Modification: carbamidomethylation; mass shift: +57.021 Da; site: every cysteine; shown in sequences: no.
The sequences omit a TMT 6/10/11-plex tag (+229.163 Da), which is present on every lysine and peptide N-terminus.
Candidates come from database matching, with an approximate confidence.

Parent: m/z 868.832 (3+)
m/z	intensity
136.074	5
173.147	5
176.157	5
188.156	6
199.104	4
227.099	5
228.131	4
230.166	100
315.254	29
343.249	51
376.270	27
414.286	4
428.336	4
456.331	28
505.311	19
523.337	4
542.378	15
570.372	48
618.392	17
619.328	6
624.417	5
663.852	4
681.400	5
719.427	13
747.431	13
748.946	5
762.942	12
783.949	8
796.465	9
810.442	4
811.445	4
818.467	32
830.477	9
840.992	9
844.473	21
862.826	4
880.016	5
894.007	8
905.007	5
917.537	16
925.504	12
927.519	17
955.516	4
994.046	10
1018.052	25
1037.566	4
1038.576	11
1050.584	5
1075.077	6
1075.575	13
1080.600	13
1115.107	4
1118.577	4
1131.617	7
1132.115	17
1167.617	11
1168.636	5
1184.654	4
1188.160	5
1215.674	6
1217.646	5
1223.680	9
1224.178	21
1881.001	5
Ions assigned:
  230.166 cleaved tag
  343.249 b1
  570.372 b3
  818.467 y5
  315.254 a1
  456.331 b2
  376.270 y1
  1018.052 y13(2+)
  844.473 b10(2+)
  505.311 y2
  1132.115 y15(2+)+i
  618.392 y3
  917.537 y6
  542.378 a3
  1080.600 y7
  1075.575 y14(2+)+i
  747.431 y4
  719.427 y8(2+)
  925.504 b6
  762.942 b9(2+)
  1167.617 b8
  994.046 b13(2+)
  796.465 b5
  894.007 b11(2+)
  783.949 y9(2+)
  1131.617 y15(2+)
  1075.077 y14(2+)
  227.099 PE internal
  136.074 Y immonium
  1050.584 b14(2+)
  905.007 y11(2+)
  228.131 LN internal
  428.336 a2
  955.516 PEEIEK internal
  862.826 precursor-H2O(3+)
  1115.107 b15(2+)
  199.104 PE-CO internal
Best candidate: ILNPEEIEKYVAEIEK
Probability: 99%
Lower-ranked matches: none close
Molecular formula: C111[13C]12H201N22[15N]3O35
Explained intensity: 78%
Cleavages seen: 14 of 15
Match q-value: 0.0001
Protein: Proteasome subunit alpha type-7 (Psma7, Q9Z2U0)
Location: 219-234
Organism: Mus musculus
Residues the ladder does not order: P4-E5

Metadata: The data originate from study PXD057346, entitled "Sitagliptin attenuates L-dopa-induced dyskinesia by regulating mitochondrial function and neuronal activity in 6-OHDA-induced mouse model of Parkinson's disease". Sample source (organism): Mus musculus. Sample details: run type: fraction series; material: striatum; mixed conditions: vehicle + L-dopa and sitagliptin + L-dopa; fraction: fraction 01. Cleavage enzyme: trypsin. The spectra come from Orbitrap Exploris 240, and fragmentation was by HCD.